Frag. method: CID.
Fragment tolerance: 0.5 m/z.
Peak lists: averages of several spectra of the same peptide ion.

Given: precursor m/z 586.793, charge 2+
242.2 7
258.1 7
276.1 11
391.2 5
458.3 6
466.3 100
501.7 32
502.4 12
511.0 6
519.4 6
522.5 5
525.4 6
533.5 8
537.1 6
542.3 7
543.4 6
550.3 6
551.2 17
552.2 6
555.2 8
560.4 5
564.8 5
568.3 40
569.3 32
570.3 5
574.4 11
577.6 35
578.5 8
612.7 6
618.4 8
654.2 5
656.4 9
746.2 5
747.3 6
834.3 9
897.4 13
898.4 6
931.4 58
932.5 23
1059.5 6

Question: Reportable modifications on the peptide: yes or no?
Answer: No.

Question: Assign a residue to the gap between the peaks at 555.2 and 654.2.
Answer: For a gap of 99.0, the match is valine (V), with residue mass 99.1.

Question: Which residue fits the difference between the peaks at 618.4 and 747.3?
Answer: The residue matching the gap of 128.9 is glutamate (E), residue mass 129.0.

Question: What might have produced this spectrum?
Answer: IGAPSEVQDEK, 99%

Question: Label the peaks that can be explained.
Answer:
m/z 242.2: b3
m/z 258.1: y2-H2O
m/z 276.1: y2
m/z 391.2: y3
m/z 466.3: y8++
m/z 501.7: y9++
m/z 519.4: y4
m/z 555.2: b6
m/z 577.6: parent-H2O++
m/z 618.4: y5
m/z 654.2: b7
m/z 747.3: y6
m/z 834.3: y7
m/z 897.4: b9
m/z 898.4: b9 isotope
m/z 931.4: y8
m/z 932.5: y8 isotope
m/z 1059.5: y10

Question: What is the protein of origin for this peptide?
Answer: Maintenance of telomere capping protein 1 (SPCC1322.09, O94548), residues 39 to 49.

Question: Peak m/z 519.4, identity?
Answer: Peak at m/z 519.4, assigned y4: the last 4 residues (QDEK), charge 1+.

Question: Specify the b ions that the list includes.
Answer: b3, b6, b7 and b9.